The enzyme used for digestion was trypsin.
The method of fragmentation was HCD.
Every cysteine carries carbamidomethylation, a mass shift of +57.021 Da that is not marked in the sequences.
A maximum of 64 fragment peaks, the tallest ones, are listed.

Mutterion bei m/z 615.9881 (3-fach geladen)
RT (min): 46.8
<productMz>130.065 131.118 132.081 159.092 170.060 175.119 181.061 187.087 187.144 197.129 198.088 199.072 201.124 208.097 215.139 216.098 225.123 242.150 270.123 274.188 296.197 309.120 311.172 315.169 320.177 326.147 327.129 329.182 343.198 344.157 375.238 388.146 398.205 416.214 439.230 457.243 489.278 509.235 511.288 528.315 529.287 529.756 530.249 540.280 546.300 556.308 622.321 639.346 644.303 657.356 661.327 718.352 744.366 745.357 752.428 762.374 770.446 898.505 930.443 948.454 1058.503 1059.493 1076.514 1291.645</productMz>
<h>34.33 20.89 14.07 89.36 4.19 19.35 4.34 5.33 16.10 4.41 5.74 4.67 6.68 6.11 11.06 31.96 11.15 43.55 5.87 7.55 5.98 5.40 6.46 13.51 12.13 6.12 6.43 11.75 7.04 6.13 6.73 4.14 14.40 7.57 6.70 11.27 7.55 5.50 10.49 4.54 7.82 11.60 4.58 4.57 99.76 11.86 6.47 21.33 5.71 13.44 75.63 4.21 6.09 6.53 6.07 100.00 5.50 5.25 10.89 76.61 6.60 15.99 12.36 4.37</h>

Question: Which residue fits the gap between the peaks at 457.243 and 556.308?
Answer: The residue matching the gap of 99.065 is valine (V), residue mass 99.068.

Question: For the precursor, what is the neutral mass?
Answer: Result 1844.942 Da; calc: (m/z − 1.00728) × 3.

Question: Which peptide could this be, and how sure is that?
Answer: LQSQVTLQWTDGNTVR
Reliability: 99%

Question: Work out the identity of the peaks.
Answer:
- imm(W), 159.092
- y1, 175.119
- TL-CO internal, 187.144
- TL-H2O internal, 197.129
- QS-H2O internal, 198.088
- VT internal, 201.124
- TL internal, 215.139
- QS internal, 216.098
- b2-NH3, 225.123
- b2, 242.150
- y2, 274.188
- b3-H2O, 311.172
- SQV internal, 315.169
- QSQ-H2O internal, 326.147
- b3, 329.182
- TLQ internal, 343.198
- QSQ internal, 344.157
- y3, 375.238
- TDGN internal, 388.146
- SQVT internal, 416.214
- b4-H2O, 439.230
- b4, 457.243
- y4, 489.278
- a5, 528.315
- y9-H2O 2+, 529.756
- y9-NH3 2+, 530.249
- y5, 546.300
- b5, 556.308
- b6-H2O, 639.346
- y6-NH3, 644.303
- b6, 657.356
- y6, 661.327
- y7-H2O, 744.366
- b7-H2O, 752.428
- y7, 762.374
- b7, 770.446
- b8, 898.505
- y8-H2O, 930.443
- y8, 948.454
- y9-H2O, 1058.503
- y9-NH3, 1059.493
- y9, 1076.514

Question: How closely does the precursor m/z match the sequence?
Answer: Calculated m/z: 615.9866; error: +2.4 ppm.

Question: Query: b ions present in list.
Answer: b2, b3, b4, b5, b6, b7 and b8.

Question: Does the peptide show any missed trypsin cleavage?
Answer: No site was missed.

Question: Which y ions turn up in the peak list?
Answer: y1, y2, y3, y4, y5, y6, y7, y8 and y9.